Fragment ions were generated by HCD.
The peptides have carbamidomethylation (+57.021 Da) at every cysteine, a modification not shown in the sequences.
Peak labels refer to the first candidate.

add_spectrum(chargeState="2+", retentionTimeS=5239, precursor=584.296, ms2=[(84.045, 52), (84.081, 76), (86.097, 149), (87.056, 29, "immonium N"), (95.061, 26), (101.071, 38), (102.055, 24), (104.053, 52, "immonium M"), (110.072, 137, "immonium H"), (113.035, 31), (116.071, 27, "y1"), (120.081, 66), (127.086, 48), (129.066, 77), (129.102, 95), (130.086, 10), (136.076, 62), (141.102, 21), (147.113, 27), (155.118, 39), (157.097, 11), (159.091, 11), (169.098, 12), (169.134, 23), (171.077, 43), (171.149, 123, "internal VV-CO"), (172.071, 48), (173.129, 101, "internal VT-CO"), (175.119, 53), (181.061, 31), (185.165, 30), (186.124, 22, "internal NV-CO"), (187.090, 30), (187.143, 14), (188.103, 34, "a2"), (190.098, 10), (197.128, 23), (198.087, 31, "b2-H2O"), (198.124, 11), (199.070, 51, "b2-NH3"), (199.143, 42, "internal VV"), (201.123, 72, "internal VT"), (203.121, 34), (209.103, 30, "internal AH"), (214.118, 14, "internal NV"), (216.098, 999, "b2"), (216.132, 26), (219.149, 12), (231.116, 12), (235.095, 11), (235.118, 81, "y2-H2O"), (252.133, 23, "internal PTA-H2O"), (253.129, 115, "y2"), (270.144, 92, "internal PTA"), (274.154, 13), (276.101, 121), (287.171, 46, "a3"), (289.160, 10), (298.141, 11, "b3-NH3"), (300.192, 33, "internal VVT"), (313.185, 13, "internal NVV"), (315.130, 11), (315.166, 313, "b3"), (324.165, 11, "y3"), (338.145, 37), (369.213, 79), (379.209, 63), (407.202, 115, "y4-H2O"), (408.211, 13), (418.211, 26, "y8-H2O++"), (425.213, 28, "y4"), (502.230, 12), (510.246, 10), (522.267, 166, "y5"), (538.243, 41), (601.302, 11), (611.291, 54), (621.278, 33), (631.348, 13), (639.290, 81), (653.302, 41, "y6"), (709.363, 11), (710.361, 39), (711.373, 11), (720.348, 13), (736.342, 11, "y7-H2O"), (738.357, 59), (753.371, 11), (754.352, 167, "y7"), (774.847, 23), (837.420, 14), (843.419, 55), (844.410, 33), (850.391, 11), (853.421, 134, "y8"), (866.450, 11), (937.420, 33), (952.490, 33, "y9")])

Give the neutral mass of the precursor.
From (m/z − 1.00728) × 2 we get 1166.577 Da.

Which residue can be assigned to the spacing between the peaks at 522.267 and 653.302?
Observed 131.035, residue mass 131.040, matched to methionine (M).

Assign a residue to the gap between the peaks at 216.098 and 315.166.
A difference of 99.068 is observed; it matches valine (V), residue mass 99.068.

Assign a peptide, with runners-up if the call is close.
TNVVTMPTAHP
Reliability: 99%
Competing matches: none in contention